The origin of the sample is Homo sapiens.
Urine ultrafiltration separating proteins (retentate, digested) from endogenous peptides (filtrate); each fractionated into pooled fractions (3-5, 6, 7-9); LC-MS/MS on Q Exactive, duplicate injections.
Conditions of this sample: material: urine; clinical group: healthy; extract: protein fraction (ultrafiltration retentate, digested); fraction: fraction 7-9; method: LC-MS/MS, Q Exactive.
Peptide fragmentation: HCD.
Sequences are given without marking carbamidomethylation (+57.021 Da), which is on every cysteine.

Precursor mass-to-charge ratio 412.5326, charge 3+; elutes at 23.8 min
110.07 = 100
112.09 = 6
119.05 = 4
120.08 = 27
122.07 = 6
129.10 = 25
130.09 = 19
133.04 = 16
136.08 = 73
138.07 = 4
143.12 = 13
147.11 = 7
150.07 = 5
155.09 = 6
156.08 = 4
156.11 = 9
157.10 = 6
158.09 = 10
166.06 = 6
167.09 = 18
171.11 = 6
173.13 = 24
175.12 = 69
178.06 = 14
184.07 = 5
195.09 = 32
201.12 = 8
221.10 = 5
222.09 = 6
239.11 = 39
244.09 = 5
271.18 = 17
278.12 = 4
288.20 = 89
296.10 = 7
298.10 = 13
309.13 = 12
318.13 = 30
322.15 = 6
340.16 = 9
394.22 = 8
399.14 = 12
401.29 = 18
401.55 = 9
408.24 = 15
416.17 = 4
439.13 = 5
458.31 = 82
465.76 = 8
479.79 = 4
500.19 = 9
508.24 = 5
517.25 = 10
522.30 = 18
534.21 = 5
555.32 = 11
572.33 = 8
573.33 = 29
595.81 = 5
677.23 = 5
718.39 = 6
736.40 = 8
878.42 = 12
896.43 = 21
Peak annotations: 175.12 is y1 | 288.20 is y2 | 401.29 is y3 | 458.31 is y4 | 573.33 is y5 | 736.40 is y6 | 896.43 is y7 | 517.25 is y8^2+ | 340.16 is b3 | 500.19 is b4 | 158.09 is y1-17 | 271.18 is y2-17 | 555.32 is y5-18 | 718.39 is y6-18 | 878.42 is y7-18 | 508.24 is y8-18^2+ | 322.15 is b3-18 | 143.12 is internal GL-28 | 171.11 is internal GL | 221.10 is internal TH-18 | 239.11 is internal TH | 298.10 is internal HC | 399.14 is internal THC | 439.13 is internal CYD | 110.07 is immonium H | 112.09 is immonium R-17 | 133.04 is immonium C(cam) | 136.08 is immonium Y
Interpretation: TTHCYDGLLR, secure, 99%
PTMs: only the fixed ones
Elemental formula: C52H82N16O17S
Theoretical neutral mass: 1234.5765 Da
Precursor error: -0.4 ppm
Neutral mass: 1234.576 Da
Residues whose order the peaks leave open: none